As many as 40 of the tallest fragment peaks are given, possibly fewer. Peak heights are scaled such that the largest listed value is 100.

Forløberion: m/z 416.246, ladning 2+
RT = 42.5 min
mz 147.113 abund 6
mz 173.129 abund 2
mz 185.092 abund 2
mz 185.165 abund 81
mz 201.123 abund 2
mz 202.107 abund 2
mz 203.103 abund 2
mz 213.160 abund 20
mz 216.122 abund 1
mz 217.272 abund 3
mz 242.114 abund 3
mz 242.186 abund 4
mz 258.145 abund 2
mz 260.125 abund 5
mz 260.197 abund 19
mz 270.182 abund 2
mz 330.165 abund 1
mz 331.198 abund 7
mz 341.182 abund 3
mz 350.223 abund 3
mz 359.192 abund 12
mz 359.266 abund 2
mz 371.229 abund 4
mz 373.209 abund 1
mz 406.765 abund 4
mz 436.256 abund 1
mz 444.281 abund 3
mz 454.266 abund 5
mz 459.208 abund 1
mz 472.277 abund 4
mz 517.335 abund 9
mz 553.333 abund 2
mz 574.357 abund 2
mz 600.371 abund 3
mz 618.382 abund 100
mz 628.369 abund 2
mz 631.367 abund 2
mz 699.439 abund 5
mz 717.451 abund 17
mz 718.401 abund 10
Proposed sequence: ISEIELK
Match confidence: fairly confident, 90%
Theoretical neutral mass: 830.4749 Da
Explained intensity: 14%
Cleavages seen: 5 of 6
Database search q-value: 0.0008
Marked peaks: 147.113 (y1), 173.129 (a2), 201.123 (b2), 242.186 (y2-H2O), 260.197 (y2), 330.165 (b3), 371.229 (y3-H2O), 631.367 (y5), 718.401 (y6)

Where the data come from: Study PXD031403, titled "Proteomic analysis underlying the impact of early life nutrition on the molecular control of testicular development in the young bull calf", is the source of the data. Organism of origin: Bos taurus. Proteolysis: trypsin. Instrument: Q Exactive; fragmentation: HCD.